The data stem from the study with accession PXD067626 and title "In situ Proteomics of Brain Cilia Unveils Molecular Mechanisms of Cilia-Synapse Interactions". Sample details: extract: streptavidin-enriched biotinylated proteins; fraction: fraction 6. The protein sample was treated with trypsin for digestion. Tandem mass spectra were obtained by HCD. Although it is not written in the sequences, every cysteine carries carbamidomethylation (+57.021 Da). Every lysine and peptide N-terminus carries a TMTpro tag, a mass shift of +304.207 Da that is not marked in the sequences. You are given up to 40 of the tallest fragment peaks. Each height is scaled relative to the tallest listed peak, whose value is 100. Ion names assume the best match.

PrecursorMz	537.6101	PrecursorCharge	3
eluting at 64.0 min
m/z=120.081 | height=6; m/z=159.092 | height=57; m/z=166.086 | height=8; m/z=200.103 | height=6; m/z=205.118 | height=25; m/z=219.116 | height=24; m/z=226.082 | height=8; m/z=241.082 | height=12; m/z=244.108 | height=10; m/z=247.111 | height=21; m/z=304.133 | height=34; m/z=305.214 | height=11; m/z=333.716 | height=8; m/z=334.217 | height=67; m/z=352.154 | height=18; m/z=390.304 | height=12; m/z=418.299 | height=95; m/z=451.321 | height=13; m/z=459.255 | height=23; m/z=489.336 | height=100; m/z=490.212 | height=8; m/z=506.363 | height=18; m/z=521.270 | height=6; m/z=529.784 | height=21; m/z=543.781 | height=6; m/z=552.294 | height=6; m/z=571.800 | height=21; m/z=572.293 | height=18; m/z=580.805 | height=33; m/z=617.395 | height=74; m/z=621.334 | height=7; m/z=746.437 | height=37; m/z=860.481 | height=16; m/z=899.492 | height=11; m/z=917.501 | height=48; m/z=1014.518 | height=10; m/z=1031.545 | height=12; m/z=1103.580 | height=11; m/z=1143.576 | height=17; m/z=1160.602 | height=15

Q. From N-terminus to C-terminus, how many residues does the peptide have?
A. Peptide length = 12 residues.

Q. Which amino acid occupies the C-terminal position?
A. S, serine.

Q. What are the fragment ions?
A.
- y2, 205.118
- y3, 352.154
- b1, 418.299
- b2, 489.336
- b3, 617.395
- b4, 746.437
- b5, 860.481
- b6, 917.501
- b7, 1103.580
- b8, 1160.602
- b6-H2O, 899.492
- b8-NH3, 1143.576
- a1, 390.304
- int. AQ, 200.103
- int. VM(ox)-CO, 219.116
- int. GW, 244.108
- int. VM(ox), 247.111
- int. GVM(ox), 304.133
- int. WGVM(ox), 490.212
- immonium W, 159.092
- tag ion, 305.214

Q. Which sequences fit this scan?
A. LAQENGWGVM(ox)VS, very strong, 99%